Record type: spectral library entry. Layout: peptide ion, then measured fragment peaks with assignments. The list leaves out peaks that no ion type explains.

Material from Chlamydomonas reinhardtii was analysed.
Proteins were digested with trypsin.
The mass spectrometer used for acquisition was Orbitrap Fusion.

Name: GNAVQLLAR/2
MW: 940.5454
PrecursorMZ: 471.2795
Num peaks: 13
155.045 15 b2-NH3
172.072 39 b2
175.119 10 y1
229.129 5 y2-NH3
243.108 33 b3
246.156 11 y2
314.181 5 a4
342.177 6 b4
359.240 11 y3
583.356 12 y5-NH3
600.382 100 y5
699.451 41 y6
770.488 21 y7
How sure: confident

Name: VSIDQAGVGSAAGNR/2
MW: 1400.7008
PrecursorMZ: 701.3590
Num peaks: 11
187.108 21 b2
282.181 13 b3-H2O
316.150 15 int. SID
608.307 14 y13^2
632.311 94 y7
731.379 29 y8
788.400 100 y9
859.436 61 y10
970.473 16 y11-NH3
987.496 19 y11
1102.522 27 y12
How sure: confident